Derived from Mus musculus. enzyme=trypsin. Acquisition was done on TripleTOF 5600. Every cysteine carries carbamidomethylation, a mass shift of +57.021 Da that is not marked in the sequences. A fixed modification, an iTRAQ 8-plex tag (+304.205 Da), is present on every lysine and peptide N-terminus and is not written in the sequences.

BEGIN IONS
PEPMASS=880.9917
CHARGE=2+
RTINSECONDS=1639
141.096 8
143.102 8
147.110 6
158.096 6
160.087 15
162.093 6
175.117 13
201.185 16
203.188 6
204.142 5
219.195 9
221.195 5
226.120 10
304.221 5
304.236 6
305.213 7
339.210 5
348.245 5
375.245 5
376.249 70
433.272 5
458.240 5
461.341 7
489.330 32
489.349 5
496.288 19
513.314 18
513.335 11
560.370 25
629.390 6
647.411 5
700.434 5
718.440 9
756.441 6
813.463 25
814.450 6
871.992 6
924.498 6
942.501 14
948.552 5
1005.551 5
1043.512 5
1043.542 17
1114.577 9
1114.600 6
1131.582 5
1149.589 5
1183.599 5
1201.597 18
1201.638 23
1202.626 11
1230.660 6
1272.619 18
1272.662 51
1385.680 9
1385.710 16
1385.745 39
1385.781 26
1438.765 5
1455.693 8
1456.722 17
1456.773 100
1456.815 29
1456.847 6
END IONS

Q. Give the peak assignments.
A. 175.117 -> y1 | 226.120 -> PQ internal | 305.213 -> cleaved tag | 376.249 -> b1 | 461.341 -> a2 | 489.330 -> b2 | 496.288 -> y4-NH3 | 513.314 -> y4 | 560.370 -> b3 | 629.390 -> b4-H2O | 647.411 -> b4 | 700.434 -> b5-H2O | 718.440 -> b5 | 756.441 -> y7 | 813.463 -> y8 | 871.992 -> precursor-H2O++ | 924.498 -> y9-H2O | 942.501 -> y9 | 1005.551 -> b8 | 1043.542 -> y10 | 1114.577 -> y11 | 1131.582 -> b10-H2O | 1149.589 -> b10 | 1183.599 -> y12-H2O | 1201.597 -> y12 | 1230.660 -> b11-H2O | 1272.662 -> y13 | 1385.745 -> y14 | 1456.773 -> b13-NH3

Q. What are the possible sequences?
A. AIASATEGGSVPQIR (99%)

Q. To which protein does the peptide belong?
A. Apoptosis-inducing factor 1, mitochondrial (Aifm1, Q9Z0X1), residues 112 to 126.

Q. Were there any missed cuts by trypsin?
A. The peptide contains none.